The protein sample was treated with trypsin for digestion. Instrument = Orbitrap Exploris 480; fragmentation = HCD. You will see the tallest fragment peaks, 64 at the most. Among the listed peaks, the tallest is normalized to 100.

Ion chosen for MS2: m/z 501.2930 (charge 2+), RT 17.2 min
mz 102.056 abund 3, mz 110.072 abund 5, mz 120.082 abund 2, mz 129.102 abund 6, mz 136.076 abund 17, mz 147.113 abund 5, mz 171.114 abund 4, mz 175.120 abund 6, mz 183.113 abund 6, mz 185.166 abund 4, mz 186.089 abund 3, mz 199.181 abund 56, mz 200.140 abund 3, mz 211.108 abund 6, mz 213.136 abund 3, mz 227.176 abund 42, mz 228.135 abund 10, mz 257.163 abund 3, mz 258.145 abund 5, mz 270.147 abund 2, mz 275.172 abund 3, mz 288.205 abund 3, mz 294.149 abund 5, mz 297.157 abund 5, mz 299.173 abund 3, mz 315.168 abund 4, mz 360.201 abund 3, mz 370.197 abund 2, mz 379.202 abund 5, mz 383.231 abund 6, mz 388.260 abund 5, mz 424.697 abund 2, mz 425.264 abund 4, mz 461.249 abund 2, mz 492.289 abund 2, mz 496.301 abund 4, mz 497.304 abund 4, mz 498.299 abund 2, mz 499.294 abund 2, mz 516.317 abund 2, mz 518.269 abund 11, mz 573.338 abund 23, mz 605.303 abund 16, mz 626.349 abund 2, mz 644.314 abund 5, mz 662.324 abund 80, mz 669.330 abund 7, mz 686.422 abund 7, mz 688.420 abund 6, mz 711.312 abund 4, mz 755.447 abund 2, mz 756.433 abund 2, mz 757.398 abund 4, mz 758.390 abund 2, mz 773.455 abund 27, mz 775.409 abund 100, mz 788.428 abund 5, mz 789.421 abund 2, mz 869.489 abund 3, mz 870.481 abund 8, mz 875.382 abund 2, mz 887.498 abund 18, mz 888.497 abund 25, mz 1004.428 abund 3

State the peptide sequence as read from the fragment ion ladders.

The precursor has m/z 501.2930 and charge 2+, which gives a neutral mass of 1000.571 Da.

y series, C-terminal end first, starting from the mass of water plus a proton (19.018):
y1 175.120: +156.102 = R
y(n) 360.201: +185.081 = a gap (could be A + N, or G + Q, in either order)
y(n) 461.249: +101.048 = T
y(n) 518.269: +57.020 = G
y(n) 605.303: +87.034 = S
y(n) 662.324: +57.021 = G
y(n) 775.409: +113.085 = L/I
y(n) 888.497: +113.088 = L/I
Beyond the last y ion, up to the whole peptide (MH+): 113.08 = L/I

Partial sequence: LLLGSGT[185.081]R. Leu and Ile weigh the same, so both are written L.

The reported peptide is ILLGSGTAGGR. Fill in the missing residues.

- AGG: calculated 185.080, observed 185.081
The peptide's calculated mass is 1000.567 Da.

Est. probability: 0.99
Fragment assignments: y1+ at 175.120, y4+ at 360.201, y5+ at 461.249, y6+ at 518.269, y7+ at 605.303, y8+ at 662.324, y9+ at 775.409, y10+ at 888.497, b2+ at 227.176, y7-H2O++ at 294.149, y8-H2O+ at 644.314, y9-H2O+ at 757.398, y9-H2O++ at 379.202, y10-H2O+ at 870.481, a2+ at 199.181, precursor-H2O++ at 492.289, internal LG at 171.114, internal AGG at 186.089, internal LGS at 258.145, internal LGSG at 315.168